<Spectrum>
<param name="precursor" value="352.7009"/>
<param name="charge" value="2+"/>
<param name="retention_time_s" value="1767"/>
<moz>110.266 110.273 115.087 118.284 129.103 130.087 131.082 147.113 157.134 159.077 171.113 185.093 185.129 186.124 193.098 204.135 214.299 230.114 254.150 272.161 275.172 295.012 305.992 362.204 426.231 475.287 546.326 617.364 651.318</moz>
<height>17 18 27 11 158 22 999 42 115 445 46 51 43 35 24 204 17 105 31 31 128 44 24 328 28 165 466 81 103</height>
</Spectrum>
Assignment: SAALSAGK
Reliability: 0.99
Formula: C29H53N9O11 | Error: +1.1 ppm | Matched intensity: 89% | Source protein: Chitinase-3-like protein 1 (CHI3L1, P36222) | Residues: 175-182 | Taxon: Homo sapiens | Precursor neutral mass: 703.387 Da
Identified fragments: 129.103 y1-H2O, 130.087 y1-NH3, 131.082 a2, 147.113 y1, 157.134 internal AL-CO, 159.077 b2, 185.129 internal AL, 186.124 y2-H2O, 204.135 y2, 230.114 b3, 254.150 internal ALS-H2O, 272.161 internal ALS, 275.172 y3, 362.204 y4, 475.287 y5, 546.326 y6, 617.364 y7

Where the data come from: Origin (species): Homo sapiens. The fragmentation method was HCD.